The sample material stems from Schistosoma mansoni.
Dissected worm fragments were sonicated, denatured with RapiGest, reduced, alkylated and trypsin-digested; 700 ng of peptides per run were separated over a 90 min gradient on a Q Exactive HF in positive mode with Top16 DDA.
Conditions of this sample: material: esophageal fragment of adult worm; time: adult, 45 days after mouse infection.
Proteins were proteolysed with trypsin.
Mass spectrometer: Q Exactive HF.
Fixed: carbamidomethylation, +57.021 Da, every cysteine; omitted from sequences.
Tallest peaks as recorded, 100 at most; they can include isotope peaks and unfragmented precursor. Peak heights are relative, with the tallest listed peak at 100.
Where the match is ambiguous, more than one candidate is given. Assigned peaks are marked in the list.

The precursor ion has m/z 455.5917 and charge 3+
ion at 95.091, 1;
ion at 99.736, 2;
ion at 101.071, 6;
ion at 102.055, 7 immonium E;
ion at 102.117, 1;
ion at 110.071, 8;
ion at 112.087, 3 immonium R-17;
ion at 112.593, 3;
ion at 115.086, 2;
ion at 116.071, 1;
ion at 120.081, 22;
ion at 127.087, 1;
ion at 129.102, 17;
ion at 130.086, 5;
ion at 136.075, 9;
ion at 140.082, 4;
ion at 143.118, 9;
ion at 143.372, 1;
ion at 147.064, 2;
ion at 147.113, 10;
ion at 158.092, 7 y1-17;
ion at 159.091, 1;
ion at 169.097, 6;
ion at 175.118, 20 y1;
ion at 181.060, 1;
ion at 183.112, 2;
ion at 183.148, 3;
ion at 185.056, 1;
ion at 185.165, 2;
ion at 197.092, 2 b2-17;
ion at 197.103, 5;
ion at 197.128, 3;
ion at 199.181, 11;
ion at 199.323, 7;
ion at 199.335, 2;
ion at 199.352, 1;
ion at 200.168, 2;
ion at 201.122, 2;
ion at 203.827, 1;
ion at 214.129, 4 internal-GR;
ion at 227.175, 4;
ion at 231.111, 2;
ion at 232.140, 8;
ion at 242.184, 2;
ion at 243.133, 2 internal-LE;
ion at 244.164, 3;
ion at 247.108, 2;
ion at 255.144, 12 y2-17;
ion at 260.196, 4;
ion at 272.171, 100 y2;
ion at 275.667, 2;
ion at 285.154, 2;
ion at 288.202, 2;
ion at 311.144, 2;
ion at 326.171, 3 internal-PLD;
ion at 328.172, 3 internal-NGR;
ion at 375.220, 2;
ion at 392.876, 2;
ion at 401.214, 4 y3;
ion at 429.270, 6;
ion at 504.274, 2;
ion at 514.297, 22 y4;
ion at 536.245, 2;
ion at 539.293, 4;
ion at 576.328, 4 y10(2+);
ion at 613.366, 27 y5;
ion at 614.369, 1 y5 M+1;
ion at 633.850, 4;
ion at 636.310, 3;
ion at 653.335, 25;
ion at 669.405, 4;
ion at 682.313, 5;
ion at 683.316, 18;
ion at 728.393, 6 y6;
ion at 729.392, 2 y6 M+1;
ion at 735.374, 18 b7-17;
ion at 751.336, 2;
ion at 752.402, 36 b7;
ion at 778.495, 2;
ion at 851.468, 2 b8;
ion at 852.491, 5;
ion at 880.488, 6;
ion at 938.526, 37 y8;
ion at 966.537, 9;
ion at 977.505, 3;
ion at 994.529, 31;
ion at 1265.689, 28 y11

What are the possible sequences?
{"VNGRPLDVLEPR": "almost certain, 99%"}

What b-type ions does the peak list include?
b7 and b8.

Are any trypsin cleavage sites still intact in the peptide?
No missed sites.

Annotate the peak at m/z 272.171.
The peak at m/z 272.171 comes from y2, that is, the last 2 residues (PR), charge 1+.

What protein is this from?
Small ribosomal subunit protein uS9 (C4QU02), residues 39 to 50.